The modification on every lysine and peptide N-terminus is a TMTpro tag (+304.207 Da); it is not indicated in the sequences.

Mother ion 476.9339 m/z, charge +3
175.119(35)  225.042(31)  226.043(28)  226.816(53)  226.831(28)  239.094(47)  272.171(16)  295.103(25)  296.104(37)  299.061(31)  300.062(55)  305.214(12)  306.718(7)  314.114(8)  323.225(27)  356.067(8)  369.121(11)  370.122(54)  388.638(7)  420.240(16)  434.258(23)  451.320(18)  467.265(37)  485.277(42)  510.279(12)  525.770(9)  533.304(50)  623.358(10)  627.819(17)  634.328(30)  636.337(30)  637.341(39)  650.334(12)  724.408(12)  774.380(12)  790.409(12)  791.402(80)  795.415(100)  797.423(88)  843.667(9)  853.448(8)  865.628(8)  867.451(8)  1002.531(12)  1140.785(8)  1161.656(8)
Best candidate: RDETLTHPR
Confidence: 0.90
Monoisotopic mass: 1427.7806 Da
Cleavages seen: 6 of 8
Measured neutral mass: 1427.780 Da
Explained peaks:
175.119: y1
272.171: y2
510.279: y4
623.358: y5
724.408: y6
853.448: y7
305.214: tag ion

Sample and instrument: Enzyme: trypsin. Measured on Orbitrap Fusion Lumos.